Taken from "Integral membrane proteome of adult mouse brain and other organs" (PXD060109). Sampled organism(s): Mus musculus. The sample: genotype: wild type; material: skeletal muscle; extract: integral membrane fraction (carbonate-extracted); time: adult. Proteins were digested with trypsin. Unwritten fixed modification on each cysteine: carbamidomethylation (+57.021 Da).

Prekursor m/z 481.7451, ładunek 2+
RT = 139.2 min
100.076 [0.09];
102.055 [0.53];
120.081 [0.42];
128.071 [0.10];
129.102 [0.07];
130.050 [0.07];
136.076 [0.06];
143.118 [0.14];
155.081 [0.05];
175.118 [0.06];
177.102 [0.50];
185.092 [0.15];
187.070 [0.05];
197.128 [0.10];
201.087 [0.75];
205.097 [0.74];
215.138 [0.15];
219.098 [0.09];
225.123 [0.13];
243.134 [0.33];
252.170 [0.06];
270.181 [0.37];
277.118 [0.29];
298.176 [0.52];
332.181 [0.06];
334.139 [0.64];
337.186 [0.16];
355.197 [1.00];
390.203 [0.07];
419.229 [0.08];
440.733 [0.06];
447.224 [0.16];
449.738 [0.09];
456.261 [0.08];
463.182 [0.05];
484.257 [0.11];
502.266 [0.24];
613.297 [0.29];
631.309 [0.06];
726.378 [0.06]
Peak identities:
100.076  a1
102.055  immonium E
120.081  immonium F
128.071  b1
177.102  int GF-CO
185.092  b2
201.087  y2-H2O
205.097  int GF
215.138  int EL-CO
219.098  y2
225.123  int EL-H2O
243.134  int EL
270.181  a3
277.118  int FE
298.176  b3
332.181  y3
334.139  int GFE
337.186  b4-H2O
355.197  b4
390.203  int FEL
447.224  int LGFE
484.257  b5-H2O
502.266  b5
613.297  b6-H2O
631.309  b6
726.378  b7-H2O
Best candidate: (+27.99)-VGLGFELEA [probable]
Chemical formula: C44H67N9O15; Precursor error: -0.0 ppm; Matched intensity: 88%; Bonds covered: 7 of 8; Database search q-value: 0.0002; Protein's organism: Mus musculus; Observed mass: 961.476 Da; Order taken from the database: E8-A9